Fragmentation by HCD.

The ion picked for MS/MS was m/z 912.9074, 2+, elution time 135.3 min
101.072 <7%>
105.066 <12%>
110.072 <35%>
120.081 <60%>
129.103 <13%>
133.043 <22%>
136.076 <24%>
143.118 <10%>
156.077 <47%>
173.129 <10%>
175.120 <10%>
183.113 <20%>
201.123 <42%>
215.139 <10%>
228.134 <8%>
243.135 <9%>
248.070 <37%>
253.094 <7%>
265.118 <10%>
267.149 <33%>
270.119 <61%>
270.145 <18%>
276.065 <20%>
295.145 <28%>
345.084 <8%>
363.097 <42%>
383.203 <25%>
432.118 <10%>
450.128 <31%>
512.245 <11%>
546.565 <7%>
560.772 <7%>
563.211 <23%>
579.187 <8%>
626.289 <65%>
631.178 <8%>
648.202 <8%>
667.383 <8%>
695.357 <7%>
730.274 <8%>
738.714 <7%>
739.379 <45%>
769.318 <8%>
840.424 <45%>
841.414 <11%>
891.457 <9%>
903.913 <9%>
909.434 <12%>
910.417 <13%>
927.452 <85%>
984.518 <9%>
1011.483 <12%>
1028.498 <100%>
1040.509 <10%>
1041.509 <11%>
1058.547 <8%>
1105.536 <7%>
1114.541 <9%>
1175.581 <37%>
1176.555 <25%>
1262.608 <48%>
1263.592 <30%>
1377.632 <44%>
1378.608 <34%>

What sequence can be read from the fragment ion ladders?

A neutral mass of 1823.800 Da follows from the precursor at m/z 912.9074 with charge 2+.

y fragments, read from the C-terminus, starting with one water and one proton (19.018):
y1 156.077: +137.059 = H
y2 270.119: +114.042 = N
y3 383.203: +113.084 = L/I
y4 512.245: +129.042 = E
y5 626.289: +114.044 = N
y6 739.379: +113.090 = L/I
y7 840.424: +101.045 = T
y8 927.452: +87.028 = S
y9 1028.498: +101.046 = T
y10 1175.581: +147.083 = F
y11 1262.608: +87.027 = S
y12 1377.632: +115.024 = D
MH+ minus the last y ion: 447.18 = a gap that this step does not resolve

Reading the b ions from the N-terminus, with a proton (1.007) as the start:
b2 201.123: +200.116 = possibly L/I + S, or T + V
b(n) 563.211: +362.088 = a gap that this step does not resolve

The complement of y 1377.632 lies 247.06 from b 201.123: possibly C(+57.02) + S

Combined: (200.116 Da)(247.06 Da)DSFTSTLNELNH. These steps give only the mass of each gap. L is written for L/I.

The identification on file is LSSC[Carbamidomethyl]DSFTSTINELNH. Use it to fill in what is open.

200.116 Da is LS, whose residues add up to 200.116.
247.06 Da is SC[Carbamidomethyl], whose residues add up to 247.063.
Peptide mass: 1823.800 Da (calculated).

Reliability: 99%
Peaks accounted for: 156.077 = y(1) +H, 270.119 = y(2) +N, 383.203 = y(3) +L, 512.245 = y(4) +E, 626.289 = y(5) +N, 739.379 = y(6) +I, 840.424 = y(7) +T, 927.452 = y(8) +S, 1028.498 = y(9) +T, 1175.581 = y(10) +F, 1262.608 = y(11) +S, 1377.632 = y(12) +D, 201.123 = b(2) +LS, 563.211 = b(5) +SC[Carbamidomethyl]D, 253.094 = y(2)-NH3, 909.434 = y(8)-H2O, 910.417 = y(8)-NH3, 1011.483 = y(9)-NH3, 183.113 = b(2)-H2O, 270.145 = b(3)-H2O, 173.129 = a(2), 903.913 = prec-H2O++, 215.139 = internal TI, 228.134 = internal IN, 243.135 = internal EL, 248.070 = internal SC[Carbamidomethyl], 276.065 = internal C[Carbamidomethyl]D, 345.084 = internal SC[Carbamidomethyl]D-H2O, 363.097 = internal SC[Carbamidomethyl]D, 450.128 = internal SSC[Carbamidomethyl]D, 110.072 = imm. H, 120.081 = imm. F, 133.043 = imm. C(cam)